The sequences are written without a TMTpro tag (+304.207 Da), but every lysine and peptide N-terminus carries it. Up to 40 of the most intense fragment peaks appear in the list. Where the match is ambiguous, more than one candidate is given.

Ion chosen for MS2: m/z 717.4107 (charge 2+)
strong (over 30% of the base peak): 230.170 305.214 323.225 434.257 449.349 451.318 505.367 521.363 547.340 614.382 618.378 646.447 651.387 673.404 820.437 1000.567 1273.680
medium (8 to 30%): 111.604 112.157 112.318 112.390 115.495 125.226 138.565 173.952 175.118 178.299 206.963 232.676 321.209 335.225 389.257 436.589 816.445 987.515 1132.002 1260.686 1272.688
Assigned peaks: 451.32 y1, 614.38 y2, 816.45 y4, 1000.57 y6, 434.26 b1, 547.34 b2, 618.38 b3, 820.44 b5, 305.21 whole tag
What it could be: {"EIASDYK": "good"}
PTMs: only the fixed ones; Molecular formula: C52[13C]14H106N10[15N]4O20; Calculated mass: 1432.8059 Da; Matched intensity: 35%; Bond coverage: 5 of 6; Protein match: Nebulin (Neb, A0A571BF58)

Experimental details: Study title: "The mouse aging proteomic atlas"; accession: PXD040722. The sample was prepared from Mus musculus. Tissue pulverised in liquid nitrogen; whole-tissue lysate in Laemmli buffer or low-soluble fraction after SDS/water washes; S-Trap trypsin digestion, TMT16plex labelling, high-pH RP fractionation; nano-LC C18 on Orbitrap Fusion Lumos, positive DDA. Sample details: strain: C57BL/6J; genotype: wild type; mixed in run: ages 6, 15, 24 and 30 months. The digesting enzyme was trypsin. Instrument of acquisition: Orbitrap Fusion Lumos.